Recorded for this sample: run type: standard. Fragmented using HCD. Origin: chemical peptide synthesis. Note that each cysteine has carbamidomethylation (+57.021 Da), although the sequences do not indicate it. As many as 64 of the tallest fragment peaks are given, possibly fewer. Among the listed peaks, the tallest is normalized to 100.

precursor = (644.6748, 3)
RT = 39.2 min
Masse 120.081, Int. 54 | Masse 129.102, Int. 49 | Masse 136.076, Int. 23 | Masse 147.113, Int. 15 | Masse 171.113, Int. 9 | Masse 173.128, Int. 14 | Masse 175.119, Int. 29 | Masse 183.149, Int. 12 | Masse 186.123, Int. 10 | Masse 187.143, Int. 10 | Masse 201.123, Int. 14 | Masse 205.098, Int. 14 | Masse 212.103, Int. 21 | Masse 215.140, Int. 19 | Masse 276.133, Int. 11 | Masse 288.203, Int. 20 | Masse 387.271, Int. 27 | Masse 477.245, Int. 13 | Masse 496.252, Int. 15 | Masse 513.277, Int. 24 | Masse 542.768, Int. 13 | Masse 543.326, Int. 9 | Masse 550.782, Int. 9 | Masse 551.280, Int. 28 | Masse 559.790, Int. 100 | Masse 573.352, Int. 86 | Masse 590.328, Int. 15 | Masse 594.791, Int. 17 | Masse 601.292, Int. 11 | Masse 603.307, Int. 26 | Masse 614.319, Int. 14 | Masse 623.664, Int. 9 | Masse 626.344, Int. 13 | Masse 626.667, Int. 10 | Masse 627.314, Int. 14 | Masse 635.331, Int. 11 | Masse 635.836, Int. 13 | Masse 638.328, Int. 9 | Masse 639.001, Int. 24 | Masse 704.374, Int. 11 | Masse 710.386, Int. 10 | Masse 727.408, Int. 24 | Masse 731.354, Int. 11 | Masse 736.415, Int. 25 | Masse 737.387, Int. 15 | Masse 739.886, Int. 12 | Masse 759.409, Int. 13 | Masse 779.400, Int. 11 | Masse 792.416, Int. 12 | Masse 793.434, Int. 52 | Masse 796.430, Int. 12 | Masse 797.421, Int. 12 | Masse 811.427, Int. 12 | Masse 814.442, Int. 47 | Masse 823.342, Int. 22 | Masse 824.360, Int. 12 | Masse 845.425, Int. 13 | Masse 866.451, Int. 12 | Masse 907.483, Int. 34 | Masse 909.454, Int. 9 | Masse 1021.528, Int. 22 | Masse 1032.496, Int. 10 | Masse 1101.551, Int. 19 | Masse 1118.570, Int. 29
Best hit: GKNNVTLSPNNGYWVLR, probability 0.98
PTMs: none | Formula: C86H134N26O25 | Bonds covered: 13 of 16 | Order not shown by the fragments: G1-K2, N3-V5
Ion assignments:
175.119,y1
288.203,y2
387.271,y3
573.352,y4
736.415,y5
793.434,y6
907.483,y7
1021.528,y8
1118.570,y9
559.790,y9^2+
603.307,y10^2+
186.123,b2
513.277,b5
614.319,b6
727.408,b7
814.442,b8
1101.551,y9-NH3
551.280,y9-NH3^2+
594.791,y10-NH3^2+
496.252,b5-NH3
796.430,b8-H2O
797.421,b8-NH3
639.001,precursor-NH3^3+
173.128,int. VT-CO
187.143,int. TL-CO
201.123,int. VT
212.103,int. PN
215.140,int. TL
136.076,immonium Y